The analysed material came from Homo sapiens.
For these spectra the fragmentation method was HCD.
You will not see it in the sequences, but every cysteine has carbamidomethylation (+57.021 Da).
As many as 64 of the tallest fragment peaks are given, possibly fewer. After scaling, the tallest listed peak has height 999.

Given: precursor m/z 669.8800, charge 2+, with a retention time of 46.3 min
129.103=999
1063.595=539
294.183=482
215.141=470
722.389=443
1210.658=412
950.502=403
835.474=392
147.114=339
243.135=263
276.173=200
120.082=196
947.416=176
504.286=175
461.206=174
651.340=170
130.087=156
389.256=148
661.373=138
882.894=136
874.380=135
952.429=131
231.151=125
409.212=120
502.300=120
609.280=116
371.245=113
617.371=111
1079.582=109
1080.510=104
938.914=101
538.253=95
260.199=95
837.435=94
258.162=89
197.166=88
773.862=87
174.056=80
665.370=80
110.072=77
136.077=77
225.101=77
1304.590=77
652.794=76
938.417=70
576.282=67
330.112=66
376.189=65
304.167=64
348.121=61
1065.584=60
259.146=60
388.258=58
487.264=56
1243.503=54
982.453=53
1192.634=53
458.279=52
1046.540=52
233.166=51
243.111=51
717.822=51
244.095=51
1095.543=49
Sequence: KFLDIGYNQLK
Match confidence: 99%
Molecular formula: C63H99N15O17 | Calculated monoisotopic mass: 1337.7343 Da | Precursor error: +8.3 ppm | Matched intensity: 56% | Bonds covered: 10 of 10 | From protein: Leucine-rich repeat transmembrane neuronal protein 1 (LRRTM1, Q86UE6) | Location: 188-198 | Taxon: Homo sapiens | Precursor neutral mass: 1337.745 Da | Order not fixed by the main ion series: none
Annotated peaks: y1 147.114, y2 260.199, y3 388.258, y4 502.300, y5 665.370, y6 722.389, y7 835.474, y8 950.502, y9 1063.595, y10 1210.658, b2 276.173, b3 389.256, b4 504.286, b5 617.371, y1-H2O 129.103, y1-NH3 130.087, b2-H2O 258.162, b2-NH3 259.146, b3-H2O 371.245, b4-NH3 487.264, p-NH3 2+ 661.373, int NQ 243.111, int FLD 376.189, immonium F 120.082, immonium Y 136.077